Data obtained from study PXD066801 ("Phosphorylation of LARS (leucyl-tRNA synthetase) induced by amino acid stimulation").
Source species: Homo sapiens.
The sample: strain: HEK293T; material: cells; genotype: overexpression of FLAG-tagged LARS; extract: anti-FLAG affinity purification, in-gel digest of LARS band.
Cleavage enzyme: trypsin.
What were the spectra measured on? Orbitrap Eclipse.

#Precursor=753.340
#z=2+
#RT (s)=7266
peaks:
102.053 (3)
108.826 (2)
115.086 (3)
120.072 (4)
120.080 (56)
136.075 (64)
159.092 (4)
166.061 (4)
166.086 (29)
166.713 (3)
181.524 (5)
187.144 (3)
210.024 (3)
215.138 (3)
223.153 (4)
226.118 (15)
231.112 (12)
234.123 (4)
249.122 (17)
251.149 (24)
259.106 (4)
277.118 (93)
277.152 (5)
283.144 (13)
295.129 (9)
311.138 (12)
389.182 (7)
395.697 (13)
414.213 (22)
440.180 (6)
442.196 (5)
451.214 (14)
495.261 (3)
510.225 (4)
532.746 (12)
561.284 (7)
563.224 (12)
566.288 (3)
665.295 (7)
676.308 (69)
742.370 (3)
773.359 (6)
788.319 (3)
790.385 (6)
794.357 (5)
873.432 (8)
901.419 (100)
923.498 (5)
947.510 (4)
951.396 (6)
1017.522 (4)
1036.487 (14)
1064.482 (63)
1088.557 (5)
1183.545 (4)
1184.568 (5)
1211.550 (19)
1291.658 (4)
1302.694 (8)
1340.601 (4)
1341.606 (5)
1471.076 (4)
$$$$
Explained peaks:
166.086 → y1
295.129 → y2
442.196 → y3
251.149 → b2
414.213 → b3
561.284 → b4
676.308 → b5
773.359 → b6
901.419 → b7
451.214 → b7++
1064.482 → b8
532.746 → b8++
1211.550 → b9
1340.601 → b10
277.118 → y2-H2O
223.153 → a2
1036.487 → a8
226.118 → internal-PQ
283.144 → internal-YF-CO
311.138 → internal-YF
389.182 → internal-PQY
440.180 → internal-YFE
563.224 → internal-HYFD
665.295 → internal-PQYFE
102.053 → E immonium
120.080 → F immonium
136.075 → Y immonium
1341.606 → b10 iso1
Candidate: IHYFDPQYFEF
Chance of being right: 0.99
Calculated mass: 1504.6663 Da
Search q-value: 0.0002
Precursor neutral mass: 1504.665 Da
Order not shown by the fragments: I1-H2